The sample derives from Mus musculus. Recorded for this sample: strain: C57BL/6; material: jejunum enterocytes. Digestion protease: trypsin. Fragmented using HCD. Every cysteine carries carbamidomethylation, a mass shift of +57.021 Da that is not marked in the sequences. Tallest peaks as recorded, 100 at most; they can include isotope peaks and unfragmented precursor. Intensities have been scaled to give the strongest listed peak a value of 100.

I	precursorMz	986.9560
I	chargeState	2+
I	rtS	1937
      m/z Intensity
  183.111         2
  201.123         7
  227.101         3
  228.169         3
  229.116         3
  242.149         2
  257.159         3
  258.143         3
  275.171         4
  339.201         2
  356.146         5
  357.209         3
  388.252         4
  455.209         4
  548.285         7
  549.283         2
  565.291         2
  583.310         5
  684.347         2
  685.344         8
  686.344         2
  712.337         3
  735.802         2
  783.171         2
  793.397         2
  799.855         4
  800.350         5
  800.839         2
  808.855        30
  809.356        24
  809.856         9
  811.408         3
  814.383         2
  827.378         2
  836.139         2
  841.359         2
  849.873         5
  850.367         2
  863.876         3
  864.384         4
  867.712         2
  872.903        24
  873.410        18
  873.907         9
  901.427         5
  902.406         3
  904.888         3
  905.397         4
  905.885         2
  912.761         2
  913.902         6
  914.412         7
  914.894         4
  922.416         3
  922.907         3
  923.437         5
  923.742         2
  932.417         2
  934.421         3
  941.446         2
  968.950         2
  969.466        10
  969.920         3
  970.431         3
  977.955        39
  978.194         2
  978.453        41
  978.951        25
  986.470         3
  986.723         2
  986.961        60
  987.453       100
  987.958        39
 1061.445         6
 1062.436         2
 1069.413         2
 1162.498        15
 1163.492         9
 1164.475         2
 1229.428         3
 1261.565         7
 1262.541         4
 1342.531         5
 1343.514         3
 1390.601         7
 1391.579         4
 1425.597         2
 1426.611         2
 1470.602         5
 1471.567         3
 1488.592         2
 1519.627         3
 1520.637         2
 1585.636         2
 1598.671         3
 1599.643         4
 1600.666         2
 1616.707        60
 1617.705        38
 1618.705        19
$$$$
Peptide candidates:
1) EVKPEEVTCSEHCLQK, probability 0.99
Chemical formula: C81H133N23O30S2 | Calculated mass: 1971.9030 Da | Mass error: -2.8 ppm | Backbone bonds with an ion: 15 of 15 | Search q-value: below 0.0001 | Species: Mus musculus | Order not shown by the fragments: none
Labelled peaks:
mz,ion
201.123,a2
227.101,internal PE
228.169,internal VK
229.116,b2
242.149,internal LQ
257.159,y2-H2O
258.143,y2-NH3
275.171,y2
339.201,b3-H2O
356.146,internal PEE
357.209,b3
388.252,y3
455.209,internal PEEV
548.285,y4
549.283,y4 iso1
565.291,b5-H2O
583.310,b5
685.344,y5
686.344,y5 iso1
712.337,b6
793.397,b7-H2O
799.855,y13-H2O 2+
800.350,y13-NH3 2+
808.855,y13 2+
809.356,y13 2+ iso1
809.856,y13 2+ iso2
811.408,b7
814.383,y6
841.359,b14-NH3 2+
849.873,b14 2+
850.367,b14 2+ iso1
872.903,y14 2+
873.410,y14 2+ iso1
873.907,y14 2+ iso2
901.427,y7
904.888,b15-H2O 2+
905.397,b15-NH3 2+
913.902,b15 2+
922.416,y15 2+
977.955,parent-H2O 2+
978.453,parent-H2O 2+ iso1
978.951,parent-H2O 2+ iso2
986.961,parent 2+
987.453,parent 2+ iso1
987.958,parent 2+ iso2
1061.445,y8
1162.498,y9
1163.492,y9 iso1
1261.565,y10
1390.601,y11
1425.597,b12
1426.611,b12 iso1
1519.627,y12
1520.637,y12 iso1
1585.636,b13
1598.671,y13-H2O
1599.643,y13-NH3
1616.707,y13
1617.705,y13 iso1
1618.705,y13 iso2